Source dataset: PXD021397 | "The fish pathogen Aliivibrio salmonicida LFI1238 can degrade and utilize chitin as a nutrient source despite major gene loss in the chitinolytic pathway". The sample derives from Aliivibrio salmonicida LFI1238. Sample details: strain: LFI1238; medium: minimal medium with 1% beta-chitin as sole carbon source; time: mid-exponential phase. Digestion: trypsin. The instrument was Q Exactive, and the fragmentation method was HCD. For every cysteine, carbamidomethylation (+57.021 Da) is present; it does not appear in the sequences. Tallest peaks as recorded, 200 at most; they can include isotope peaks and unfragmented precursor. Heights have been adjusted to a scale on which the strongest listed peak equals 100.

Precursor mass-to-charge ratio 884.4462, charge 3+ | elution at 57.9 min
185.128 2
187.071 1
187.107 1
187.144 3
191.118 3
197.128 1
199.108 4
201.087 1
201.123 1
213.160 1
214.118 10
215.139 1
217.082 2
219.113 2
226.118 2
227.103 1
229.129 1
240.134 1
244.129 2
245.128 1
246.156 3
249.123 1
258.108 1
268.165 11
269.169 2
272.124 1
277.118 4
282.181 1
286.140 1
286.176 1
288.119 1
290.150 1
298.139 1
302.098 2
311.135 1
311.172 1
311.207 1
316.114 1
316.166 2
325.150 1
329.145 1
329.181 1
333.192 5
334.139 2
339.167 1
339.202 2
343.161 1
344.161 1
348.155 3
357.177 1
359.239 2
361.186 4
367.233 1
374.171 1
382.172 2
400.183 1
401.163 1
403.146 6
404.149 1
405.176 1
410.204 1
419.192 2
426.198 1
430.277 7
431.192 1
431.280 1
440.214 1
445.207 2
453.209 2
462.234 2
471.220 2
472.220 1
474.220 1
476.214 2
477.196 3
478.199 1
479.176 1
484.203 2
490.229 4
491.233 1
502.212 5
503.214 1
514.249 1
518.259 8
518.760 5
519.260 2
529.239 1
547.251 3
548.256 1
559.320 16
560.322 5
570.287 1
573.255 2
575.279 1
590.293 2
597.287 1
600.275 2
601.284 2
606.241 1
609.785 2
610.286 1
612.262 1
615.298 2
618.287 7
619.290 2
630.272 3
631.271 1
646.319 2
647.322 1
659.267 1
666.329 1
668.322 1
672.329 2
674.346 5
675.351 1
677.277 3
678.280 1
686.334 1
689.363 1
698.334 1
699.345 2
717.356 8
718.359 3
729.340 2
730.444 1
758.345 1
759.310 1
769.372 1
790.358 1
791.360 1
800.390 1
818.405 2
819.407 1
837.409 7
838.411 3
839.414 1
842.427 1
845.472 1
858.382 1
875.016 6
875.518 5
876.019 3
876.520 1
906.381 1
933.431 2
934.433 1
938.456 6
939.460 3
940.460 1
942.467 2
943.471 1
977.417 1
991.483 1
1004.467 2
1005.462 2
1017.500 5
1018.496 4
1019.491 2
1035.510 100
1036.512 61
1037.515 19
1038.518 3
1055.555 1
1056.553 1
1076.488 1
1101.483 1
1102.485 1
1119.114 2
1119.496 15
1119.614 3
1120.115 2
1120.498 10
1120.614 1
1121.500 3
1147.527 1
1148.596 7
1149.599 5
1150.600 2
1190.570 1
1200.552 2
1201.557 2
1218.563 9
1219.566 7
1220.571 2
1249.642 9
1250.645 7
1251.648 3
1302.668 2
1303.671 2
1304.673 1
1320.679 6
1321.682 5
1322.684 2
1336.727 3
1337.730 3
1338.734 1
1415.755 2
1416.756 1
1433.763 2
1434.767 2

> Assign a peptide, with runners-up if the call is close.
AAAFEGAVTDADVLATLPTYDEAIAR
ID confidence: 99%

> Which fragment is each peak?
y9 1035.51, y9 iso1 1036.51, y9 iso2 1037.52, y5 559.32, b12 1119.50, int(LAT-H2O) 268.17, b12 iso1 1120.50, b3 214.12, y11 1249.64, b13 1218.56, b8 717.36, y9(2+) 518.26, y10 1148.60, y7 837.41, y4 430.28, b7 618.29, y11 iso1 1250.65, b13 iso1 1219.57, y8 938.46, y12 1320.68, int(TDAD) 403.15, y10 iso1 1149.60, y12 iso1 1321.68, y6 674.35, y9-H2O 1017.50, a4 333.19, y9(2+) iso1 518.76, y5 iso1 560.32, int(PT) 199.11, int(FE) 277.12, b5 490.23, b4 361.19, y9-H2O iso1 1018.50, b6 547.25, b12 iso2 1121.50, b8 iso1 718.36, y9 iso3 1038.52, y8 iso1 939.46, int(AFE) 348.16, y7 iso1 838.41, int(AF-CO) 191.12, int(PTYD) 477.20, int(PTYDEA) 677.28, y2 246.16, int(TL-CO) 187.14, y11 iso2 1251.65, int(AF) 219.11, y12-H2O 1302.67, int(AAFE) 419.19, a6 519.26, b7 iso1 619.29, int(DAD) 302.10, int(LA) 185.13, b13 iso2 1220.57, b11 1004.47, b10 933.43, b11 iso1 1005.46, y12 iso2 1322.68, y13 1433.76, b13-H2O 1200.55, y13 iso1 1434.77, y12-H2O iso1 1303.67, b9 818.41, int(FEG) 334.14, b13-H2O iso1 1201.56, int(LAT-H2O) iso1 269.17, b7-H2O 600.28, a5 462.23, int(TD) 217.08, y13-H2O 1415.76, b8-H2O 699.35, y3 359.24, y10 iso2 1150.60, y9-H2O iso2 1019.49, a7 590.29, y13-H2O iso1 1416.76, int(LAT) 286.18, b12-H2O 1101.48, int(DEA) 316.11, int(PTYDE) 606.24, int(EGA) 258.11, int(AFEG) 405.18, a8 689.36, int(AAF) 290.15, y4 iso1 431.28, int(EA) 201.09, int(VL) 213.16, b9-H2O 800.39, b10 iso1 934.43, int(ADV) 286.14, b6 iso1 548.26, int(TL-H2O) 197.13, y6 iso1 675.35, int(TL) 215.14, int(EGAV) 357.18, b5 iso1 491.23, int(EG) 187.07, int(TDA) 288.12, y2-NH3 229.13, b12-H2O iso1 1102.49, int(FE-CO) 249.12, y12-H2O iso2 1304.67, int(TDAD) iso1 404.15, int(PTYDEA) iso1 678.28, b9 iso1 819.41, y7 iso2 839.41, y8 iso2 940.46, int(PTYD) iso1 478.20, int(GAVT) 329.18, a13 1190.57, int(YDEA) 479.18, y7-H2O(2+) 410.20, b6-H2O 529.24
Probable co-eluting peptide: LSTEPALIALYSEFGR [z=2] - b2 201.12, y6 758.35, y8 942.47, y9 1055.56, y12 1336.73